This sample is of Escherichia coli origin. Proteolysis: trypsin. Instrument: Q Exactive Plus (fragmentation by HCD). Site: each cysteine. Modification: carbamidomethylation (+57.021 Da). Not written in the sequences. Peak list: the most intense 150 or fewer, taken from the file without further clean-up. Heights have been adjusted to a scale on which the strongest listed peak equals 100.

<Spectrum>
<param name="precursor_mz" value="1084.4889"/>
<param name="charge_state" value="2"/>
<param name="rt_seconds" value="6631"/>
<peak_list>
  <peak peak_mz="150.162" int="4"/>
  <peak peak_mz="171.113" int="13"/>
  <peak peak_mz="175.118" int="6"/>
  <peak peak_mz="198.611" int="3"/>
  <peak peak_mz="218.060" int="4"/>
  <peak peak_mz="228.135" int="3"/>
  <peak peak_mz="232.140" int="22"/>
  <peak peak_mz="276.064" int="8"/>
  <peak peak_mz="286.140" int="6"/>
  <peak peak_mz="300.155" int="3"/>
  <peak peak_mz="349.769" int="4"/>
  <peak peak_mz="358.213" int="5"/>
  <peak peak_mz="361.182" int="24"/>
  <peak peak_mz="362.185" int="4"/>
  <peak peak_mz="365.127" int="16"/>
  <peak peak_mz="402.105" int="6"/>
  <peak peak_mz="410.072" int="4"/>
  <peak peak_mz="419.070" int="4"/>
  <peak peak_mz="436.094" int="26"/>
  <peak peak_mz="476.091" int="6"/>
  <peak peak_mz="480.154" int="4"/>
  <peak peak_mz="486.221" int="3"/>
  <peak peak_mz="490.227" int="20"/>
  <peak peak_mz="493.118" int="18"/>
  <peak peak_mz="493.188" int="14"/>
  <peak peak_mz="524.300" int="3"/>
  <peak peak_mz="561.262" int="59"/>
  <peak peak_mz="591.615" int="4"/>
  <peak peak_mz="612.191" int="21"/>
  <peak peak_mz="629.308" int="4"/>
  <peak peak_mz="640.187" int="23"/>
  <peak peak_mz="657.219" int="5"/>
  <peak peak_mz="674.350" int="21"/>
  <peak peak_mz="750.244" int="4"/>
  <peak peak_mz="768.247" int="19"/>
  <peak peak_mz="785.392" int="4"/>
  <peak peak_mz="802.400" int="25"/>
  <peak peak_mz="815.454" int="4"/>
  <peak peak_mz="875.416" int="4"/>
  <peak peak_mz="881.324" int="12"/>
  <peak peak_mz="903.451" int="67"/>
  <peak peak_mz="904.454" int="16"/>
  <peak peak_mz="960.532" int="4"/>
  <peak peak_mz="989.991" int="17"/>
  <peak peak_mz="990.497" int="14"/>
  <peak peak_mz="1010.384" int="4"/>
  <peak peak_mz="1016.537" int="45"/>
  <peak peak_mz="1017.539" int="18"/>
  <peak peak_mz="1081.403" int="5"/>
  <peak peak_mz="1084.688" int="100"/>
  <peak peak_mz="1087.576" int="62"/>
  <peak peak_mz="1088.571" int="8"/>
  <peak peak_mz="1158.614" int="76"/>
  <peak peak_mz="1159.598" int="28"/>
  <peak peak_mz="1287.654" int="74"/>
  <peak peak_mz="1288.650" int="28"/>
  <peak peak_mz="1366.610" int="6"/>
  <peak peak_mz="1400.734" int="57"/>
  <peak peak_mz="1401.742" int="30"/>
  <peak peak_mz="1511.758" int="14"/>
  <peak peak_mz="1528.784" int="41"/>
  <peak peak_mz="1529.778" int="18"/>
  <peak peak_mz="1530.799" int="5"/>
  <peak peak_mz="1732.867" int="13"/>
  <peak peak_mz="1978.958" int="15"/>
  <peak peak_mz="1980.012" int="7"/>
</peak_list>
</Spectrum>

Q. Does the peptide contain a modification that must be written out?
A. No, there is none to report.

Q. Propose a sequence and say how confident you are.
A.
1. CDCGFQLEAALTQIAEEGR: 0.99

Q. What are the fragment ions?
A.
ion	m/z
y1	175.12
CG internal	218.06
y2	232.14
b2	276.06
y3	361.18
y3 M+1	362.19
CGF internal	365.13
b3	436.09
DCGF internal	480.15
y4	490.23
b4	493.12
CGFQ internal	493.19
y5	561.26
a5	612.19
b5	640.19
y6	674.35
b6-H2O	750.24
b6	768.25
y7-NH3	785.39
y7	802.40
b7	881.32
y8	903.45
y8 M+1	904.45
b8	1010.38
y9	1016.54
y9 M+1	1017.54
b9	1081.40
y10	1087.58
y10 M+1	1088.57
y11	1158.61
y12	1287.65
y12 M+1	1288.65
y13	1400.73
y13 M+1	1401.74
y14-NH3	1511.76
y14	1528.78
y14 M+1	1529.78
y16	1732.87